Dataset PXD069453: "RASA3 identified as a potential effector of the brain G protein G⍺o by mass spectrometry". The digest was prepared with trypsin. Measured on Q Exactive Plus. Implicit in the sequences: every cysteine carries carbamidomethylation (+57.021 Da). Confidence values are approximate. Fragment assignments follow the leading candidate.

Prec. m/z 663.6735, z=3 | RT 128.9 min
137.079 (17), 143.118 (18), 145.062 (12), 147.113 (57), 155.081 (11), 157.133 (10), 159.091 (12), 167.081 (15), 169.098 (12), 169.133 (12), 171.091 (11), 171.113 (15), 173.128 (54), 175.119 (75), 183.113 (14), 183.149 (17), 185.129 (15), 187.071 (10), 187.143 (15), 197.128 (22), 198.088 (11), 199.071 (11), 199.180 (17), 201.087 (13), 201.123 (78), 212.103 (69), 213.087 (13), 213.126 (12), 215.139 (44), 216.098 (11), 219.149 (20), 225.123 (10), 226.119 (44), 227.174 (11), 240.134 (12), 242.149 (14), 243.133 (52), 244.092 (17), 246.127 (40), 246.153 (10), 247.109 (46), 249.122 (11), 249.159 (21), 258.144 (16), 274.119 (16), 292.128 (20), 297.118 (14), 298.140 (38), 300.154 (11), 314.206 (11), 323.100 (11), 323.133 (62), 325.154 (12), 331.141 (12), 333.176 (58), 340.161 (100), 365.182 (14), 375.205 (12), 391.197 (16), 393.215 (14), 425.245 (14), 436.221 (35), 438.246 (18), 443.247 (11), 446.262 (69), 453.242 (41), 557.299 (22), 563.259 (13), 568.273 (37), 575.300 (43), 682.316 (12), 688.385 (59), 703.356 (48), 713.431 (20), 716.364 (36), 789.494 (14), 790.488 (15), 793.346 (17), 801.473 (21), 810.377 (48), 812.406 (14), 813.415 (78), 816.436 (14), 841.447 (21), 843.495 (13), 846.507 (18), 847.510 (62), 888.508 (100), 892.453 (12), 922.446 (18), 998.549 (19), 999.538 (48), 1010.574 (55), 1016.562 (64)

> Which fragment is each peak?
147.113 -> y1; 333.176 -> y3; 446.262 -> y4; 575.300 -> y5; 688.385 -> y6; 801.473 -> y7; 888.508 -> y8; 1016.562 -> y9; 155.081 -> b1; 212.103 -> b2; 340.161 -> b3; 453.242 -> b4; 568.273 -> b5; 682.316 -> b6; 810.377 -> b7; 258.144 -> y2-18; 557.299 -> y5-18; 998.549 -> y9-18; 999.538 -> y9-17; 323.133 -> b3-17; 436.221 -> b4-17; 793.346 -> b7-17; 300.154 -> int. ELG; 314.206 -> int. SLL; 443.247 -> int. SLLE

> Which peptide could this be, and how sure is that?
(+26.02)-QGQIDNQYQSLLELGEK - highly likely